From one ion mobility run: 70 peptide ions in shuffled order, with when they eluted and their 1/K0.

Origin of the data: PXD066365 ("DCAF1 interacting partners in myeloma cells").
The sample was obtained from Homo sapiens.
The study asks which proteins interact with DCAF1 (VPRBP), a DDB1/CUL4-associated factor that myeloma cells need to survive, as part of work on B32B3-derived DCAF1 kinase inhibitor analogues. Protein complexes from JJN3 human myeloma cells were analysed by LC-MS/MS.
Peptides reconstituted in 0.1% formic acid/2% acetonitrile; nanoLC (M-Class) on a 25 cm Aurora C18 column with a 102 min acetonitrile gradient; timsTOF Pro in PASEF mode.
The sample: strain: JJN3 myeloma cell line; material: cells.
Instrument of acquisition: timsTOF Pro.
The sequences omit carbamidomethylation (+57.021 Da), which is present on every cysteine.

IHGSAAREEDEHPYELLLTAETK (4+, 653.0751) RT 67.8 min; 1/K0 = 0.881
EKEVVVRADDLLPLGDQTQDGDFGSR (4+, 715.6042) RT 85.5 min; 1/K0 = 0.816
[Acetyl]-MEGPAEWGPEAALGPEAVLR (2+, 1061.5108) RT 109.6 min; 1/K0 = 1.182
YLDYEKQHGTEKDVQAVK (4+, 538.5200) RT 40.4 min; 1/K0 = 0.800
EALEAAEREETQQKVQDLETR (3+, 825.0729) RT 60.9 min; 1/K0 = 0.990
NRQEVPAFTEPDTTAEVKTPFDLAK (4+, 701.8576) RT 86.3 min; 1/K0 = 0.962
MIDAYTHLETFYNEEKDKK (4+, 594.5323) RT 74.8 min; 1/K0 = 0.800
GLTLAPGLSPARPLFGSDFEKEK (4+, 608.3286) RT 89.7 min; 1/K0 = 0.896
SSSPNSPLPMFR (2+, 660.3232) RT 72.8 min; 1/K0 = 0.911
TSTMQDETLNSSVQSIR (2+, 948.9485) RT 64.3 min; 1/K0 = 1.081
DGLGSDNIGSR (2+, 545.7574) RT 41.6 min; 1/K0 = 0.850
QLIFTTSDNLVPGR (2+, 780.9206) RT 86.4 min; 1/K0 = 0.987
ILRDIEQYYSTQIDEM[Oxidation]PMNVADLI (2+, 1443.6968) RT 109.3 min; 1/K0 = 1.388
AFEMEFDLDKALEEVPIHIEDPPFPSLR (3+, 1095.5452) RT 113.4 min; 1/K0 = 1.192
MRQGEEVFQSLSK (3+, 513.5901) RT 55.2 min; 1/K0 = 0.753
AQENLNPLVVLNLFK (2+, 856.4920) RT 113.0 min; 1/K0 = 1.083
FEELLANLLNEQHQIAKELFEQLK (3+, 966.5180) RT 115.2 min; 1/K0 = 1.123
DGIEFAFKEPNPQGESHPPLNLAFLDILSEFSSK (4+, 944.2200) RT 114.9 min; 1/K0 = 0.965
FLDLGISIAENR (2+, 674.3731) RT 93.9 min; 1/K0 = 0.972
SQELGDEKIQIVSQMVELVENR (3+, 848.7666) RT 106.4 min; 1/K0 = 0.941
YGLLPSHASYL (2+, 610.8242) RT 82.9 min; 1/K0 = 0.903
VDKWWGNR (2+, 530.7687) RT 43.7 min; 1/K0 = 0.840
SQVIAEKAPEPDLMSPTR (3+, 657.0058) RT 64.3 min; 1/K0 = 0.825
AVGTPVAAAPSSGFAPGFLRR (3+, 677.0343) RT 80.2 min; 1/K0 = 0.943
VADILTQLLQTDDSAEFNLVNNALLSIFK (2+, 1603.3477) RT 119.2 min; 1/K0 = 1.490
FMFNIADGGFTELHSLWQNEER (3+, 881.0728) RT 108.8 min; 1/K0 = 0.974
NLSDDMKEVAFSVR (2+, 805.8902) RT 86.0 min; 1/K0 = 1.058
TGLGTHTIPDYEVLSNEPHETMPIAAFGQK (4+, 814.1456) RT 92.4 min; 1/K0 = 1.026
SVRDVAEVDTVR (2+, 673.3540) RT 44.4 min; 1/K0 = 0.945
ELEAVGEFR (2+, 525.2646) RT 45.1 min; 1/K0 = 0.837
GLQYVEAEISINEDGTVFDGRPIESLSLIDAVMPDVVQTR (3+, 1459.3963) RT 115.2 min; 1/K0 = 1.253
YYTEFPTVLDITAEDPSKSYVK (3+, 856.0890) RT 97.5 min; 1/K0 = 1.021
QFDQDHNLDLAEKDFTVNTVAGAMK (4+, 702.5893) RT 89.1 min; 1/K0 = 0.947
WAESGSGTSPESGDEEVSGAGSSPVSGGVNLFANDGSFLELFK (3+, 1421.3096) RT 114.1 min; 1/K0 = 1.276
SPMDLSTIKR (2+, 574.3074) RT 48.4 min; 1/K0 = 0.873
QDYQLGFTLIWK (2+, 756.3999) RT 104.2 min; 1/K0 = 1.020
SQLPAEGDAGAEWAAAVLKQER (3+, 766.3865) RT 91.9 min; 1/K0 = 1.020
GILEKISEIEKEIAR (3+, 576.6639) RT 100.6 min; 1/K0 = 0.844
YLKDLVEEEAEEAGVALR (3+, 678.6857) RT 97.7 min; 1/K0 = 0.874
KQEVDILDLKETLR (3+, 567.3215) RT 74.7 min; 1/K0 = 0.843
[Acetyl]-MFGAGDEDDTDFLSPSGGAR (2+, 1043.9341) RT 102.3 min; 1/K0 = 1.207
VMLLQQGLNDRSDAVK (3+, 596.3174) RT 64.1 min; 1/K0 = 0.843
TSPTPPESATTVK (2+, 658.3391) RT 38.8 min; 1/K0 = 0.907
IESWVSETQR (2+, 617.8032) RT 52.7 min; 1/K0 = 0.881
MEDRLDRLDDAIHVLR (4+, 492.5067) RT 77.0 min; 1/K0 = 0.797
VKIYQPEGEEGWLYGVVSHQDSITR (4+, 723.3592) RT 91.9 min; 1/K0 = 0.944
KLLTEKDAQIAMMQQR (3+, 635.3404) RT 58.5 min; 1/K0 = 0.846
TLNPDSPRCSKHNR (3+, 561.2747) RT 66.1 min; 1/K0 = 0.821
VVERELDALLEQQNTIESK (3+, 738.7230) RT 84.8 min; 1/K0 = 0.882
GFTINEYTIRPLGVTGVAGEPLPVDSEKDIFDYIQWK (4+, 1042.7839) RT 110.3 min; 1/K0 = 1.019
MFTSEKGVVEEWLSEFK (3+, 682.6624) RT 105.1 min; 1/K0 = 0.870
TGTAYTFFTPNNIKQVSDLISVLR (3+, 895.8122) RT 111.3 min; 1/K0 = 1.002
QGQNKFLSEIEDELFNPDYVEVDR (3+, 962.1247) RT 109.7 min; 1/K0 = 0.998
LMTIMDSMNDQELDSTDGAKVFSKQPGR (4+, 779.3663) RT 87.9 min; 1/K0 = 0.952
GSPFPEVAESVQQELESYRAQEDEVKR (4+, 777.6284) RT 96.8 min; 1/K0 = 0.946
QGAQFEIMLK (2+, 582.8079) RT 75.6 min; 1/K0 = 0.881
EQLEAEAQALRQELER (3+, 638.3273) RT 87.8 min; 1/K0 = 0.917
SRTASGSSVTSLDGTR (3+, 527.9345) RT 35.5 min; 1/K0 = 0.768
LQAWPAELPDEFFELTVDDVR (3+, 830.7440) RT 115.6 min; 1/K0 = 1.027
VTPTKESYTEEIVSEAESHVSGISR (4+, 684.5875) RT 89.0 min; 1/K0 = 0.905
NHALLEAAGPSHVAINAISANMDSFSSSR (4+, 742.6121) RT 90.4 min; 1/K0 = 0.999
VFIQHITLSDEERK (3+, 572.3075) RT 56.2 min; 1/K0 = 0.839
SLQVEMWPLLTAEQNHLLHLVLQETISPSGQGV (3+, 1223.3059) RT 118.2 min; 1/K0 = 1.139
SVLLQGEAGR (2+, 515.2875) RT 43.6 min; 1/K0 = 0.858
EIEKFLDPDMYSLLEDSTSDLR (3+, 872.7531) RT 108.0 min; 1/K0 = 0.961
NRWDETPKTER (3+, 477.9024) RT 17.2 min; 1/K0 = 0.785
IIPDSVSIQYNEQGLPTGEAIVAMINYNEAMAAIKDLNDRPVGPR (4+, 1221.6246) RT 112.0 min; 1/K0 = 1.280
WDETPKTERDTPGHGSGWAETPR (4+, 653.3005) RT 48.4 min; 1/K0 = 0.906
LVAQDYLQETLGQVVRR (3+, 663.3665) RT 96.0 min; 1/K0 = 0.919
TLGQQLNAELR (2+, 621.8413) RT 62.7 min; 1/K0 = 0.902